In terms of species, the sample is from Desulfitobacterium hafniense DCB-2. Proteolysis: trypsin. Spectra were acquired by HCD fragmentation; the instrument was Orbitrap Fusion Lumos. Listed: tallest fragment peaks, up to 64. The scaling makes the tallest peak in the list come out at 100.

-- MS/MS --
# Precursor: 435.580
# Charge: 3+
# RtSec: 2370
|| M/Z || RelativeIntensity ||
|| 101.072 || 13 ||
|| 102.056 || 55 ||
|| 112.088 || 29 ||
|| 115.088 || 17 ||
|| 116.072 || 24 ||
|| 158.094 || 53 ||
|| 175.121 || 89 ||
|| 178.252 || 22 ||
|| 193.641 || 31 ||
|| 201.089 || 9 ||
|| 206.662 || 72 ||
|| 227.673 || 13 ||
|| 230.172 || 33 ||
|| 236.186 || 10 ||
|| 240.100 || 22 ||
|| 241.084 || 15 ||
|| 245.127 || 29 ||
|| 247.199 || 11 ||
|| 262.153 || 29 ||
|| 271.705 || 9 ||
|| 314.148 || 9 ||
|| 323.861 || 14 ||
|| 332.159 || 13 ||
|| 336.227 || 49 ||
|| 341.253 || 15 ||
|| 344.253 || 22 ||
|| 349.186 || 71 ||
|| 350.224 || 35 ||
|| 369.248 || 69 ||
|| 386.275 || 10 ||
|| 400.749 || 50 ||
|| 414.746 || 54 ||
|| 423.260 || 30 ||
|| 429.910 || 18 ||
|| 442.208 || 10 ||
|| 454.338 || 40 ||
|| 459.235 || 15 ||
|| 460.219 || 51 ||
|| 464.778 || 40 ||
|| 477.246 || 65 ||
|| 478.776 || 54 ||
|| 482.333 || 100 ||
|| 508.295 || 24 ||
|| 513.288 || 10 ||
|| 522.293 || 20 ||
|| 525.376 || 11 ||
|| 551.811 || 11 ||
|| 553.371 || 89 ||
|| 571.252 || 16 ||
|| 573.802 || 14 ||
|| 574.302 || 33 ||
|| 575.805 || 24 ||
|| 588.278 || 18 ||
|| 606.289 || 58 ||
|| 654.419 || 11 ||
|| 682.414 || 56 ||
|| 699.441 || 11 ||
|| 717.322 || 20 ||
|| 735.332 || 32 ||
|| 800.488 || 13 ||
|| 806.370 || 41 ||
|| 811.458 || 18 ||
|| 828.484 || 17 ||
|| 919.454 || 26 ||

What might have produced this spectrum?
[+229.1629]-RIAEEQSSR
ID confidence: 99%

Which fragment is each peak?
y1+ = 175.12; y2+ = 262.15; y3+ = 349.19; y4+ = 477.25; y5+ = 606.29; y6+ = 735.33; y7+ = 806.37; y8+ = 919.45; b1+ = 386.28; b1++ = 193.64; b4+ = 699.44; b4++ = 350.22; b5+ = 828.48; b5++ = 414.75; b6++ = 478.78; b7++ = 522.29; y1-NH3+ = 158.09; y2-NH3+ = 245.13; y3-NH3+ = 332.16; y4-H2O+ = 459.24; y4-NH3+ = 460.22; y5-H2O+ = 588.28; y6-H2O+ = 717.32; b2-NH3+ = 482.33; b3-NH3+ = 553.37; b4-NH3+ = 682.41; b5-NH3+ = 811.46; b7-H2O++ = 513.29; a5+ = 800.49; internal AE = 201.09; Q immonium = 101.07; E immonium = 102.06; R-NH3 immonium = 112.09; tag ion = 230.17

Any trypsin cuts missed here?
1 left uncut: after R1.

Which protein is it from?
ABC transporter related (Dhaf_3220, B8G1I7), residues 534 to 542.